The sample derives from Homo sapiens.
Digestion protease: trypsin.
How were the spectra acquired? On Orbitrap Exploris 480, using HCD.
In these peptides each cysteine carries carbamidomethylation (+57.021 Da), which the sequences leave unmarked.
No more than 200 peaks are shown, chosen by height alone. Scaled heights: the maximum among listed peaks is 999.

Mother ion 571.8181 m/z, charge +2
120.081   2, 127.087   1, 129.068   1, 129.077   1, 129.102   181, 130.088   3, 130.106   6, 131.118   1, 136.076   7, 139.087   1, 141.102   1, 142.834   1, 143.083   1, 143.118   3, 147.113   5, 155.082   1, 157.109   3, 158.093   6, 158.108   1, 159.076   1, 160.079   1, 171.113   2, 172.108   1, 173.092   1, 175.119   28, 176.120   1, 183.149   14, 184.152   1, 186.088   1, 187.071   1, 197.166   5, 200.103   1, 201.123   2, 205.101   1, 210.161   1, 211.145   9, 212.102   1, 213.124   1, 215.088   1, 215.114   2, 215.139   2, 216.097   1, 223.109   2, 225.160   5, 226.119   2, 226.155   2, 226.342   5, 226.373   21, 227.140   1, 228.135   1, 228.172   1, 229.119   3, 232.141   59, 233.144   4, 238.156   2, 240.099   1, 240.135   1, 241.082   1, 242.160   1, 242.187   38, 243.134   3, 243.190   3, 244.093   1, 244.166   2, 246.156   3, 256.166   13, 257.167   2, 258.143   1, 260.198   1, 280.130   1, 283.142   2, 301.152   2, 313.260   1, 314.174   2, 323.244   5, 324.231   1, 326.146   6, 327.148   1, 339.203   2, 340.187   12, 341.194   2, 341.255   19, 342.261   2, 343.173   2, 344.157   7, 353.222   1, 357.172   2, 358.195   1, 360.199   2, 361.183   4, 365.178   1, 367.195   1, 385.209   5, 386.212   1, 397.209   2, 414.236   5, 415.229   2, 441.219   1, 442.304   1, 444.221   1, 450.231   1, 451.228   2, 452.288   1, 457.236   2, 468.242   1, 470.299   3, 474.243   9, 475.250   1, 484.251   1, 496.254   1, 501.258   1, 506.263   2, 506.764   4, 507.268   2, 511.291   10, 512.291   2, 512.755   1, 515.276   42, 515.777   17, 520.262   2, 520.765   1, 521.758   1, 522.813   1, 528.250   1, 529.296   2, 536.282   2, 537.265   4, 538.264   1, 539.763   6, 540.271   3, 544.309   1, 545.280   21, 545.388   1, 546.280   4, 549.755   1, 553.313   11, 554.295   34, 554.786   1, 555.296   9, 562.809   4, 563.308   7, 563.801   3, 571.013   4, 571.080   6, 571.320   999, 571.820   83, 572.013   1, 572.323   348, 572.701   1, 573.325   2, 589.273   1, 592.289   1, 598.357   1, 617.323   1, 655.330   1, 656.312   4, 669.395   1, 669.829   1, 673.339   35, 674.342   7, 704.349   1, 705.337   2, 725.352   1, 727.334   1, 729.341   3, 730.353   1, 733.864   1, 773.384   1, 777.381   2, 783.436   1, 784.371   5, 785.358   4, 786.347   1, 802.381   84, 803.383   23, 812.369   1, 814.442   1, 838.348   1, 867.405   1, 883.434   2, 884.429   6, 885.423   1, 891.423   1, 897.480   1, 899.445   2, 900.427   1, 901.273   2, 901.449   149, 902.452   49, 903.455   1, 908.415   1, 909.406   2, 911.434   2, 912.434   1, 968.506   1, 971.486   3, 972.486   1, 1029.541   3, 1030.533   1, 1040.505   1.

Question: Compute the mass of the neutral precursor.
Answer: Computed: 1141.622 Da. Method: (m/z − 1.00728) × 2.

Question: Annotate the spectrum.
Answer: 157.109 y1-H2O; 158.093 y1-NH3; 172.108 int. QA-CO; 175.119 y1; 176.120 y1+i; 186.088 int. AN; 200.103 int. QA; 201.123 int. VE-CO; 225.160 b2-NH3; 228.172 int. KV; 229.119 int. VE; 242.187 b2; 243.190 b2+i; 246.156 y2; 313.260 a3; 323.244 b3-H2O; 324.231 b3-NH3; 341.255 b3; 342.261 b3+i; 343.173 y3-NH3; 360.199 y3; 442.304 a4; 451.228 y8²⁺; 452.288 b4-H2O; 470.299 b4; 474.243 y4; 475.250 y4+i; 506.764 y9-NH3²⁺; 507.268 y9-NH3²⁺+i; 515.276 y9²⁺; 515.777 y9²⁺+i; 528.250 y5-NH3; 545.280 y5; 546.280 y5+i; 562.809 prec-H2O²⁺; 563.308 prec-NH3²⁺; 571.820 prec²⁺; 598.357 b5; 656.312 y6-NH3; 669.395 b6; 673.339 y6; 674.342 y6+i; 783.436 b7; 784.371 y7-H2O; 785.358 y7-NH3; 802.381 y7; 803.383 y7+i; 883.434 y8-H2O; 884.429 y8-NH3; 897.480 b8; 901.449 y8; 902.452 y8+i; 903.455 y8+2i; 1029.541 y9

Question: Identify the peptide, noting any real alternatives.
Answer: LKVEQANNAR, very strong

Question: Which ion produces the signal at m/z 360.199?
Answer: The signal at m/z 360.199 is annotated y3: the last 3 residues (NAR), charge 1+.

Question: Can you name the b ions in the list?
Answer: b2, b3, b4, b5, b6, b7 and b8.

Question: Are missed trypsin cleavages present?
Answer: Cleavage did not occur after K2; the total is 1.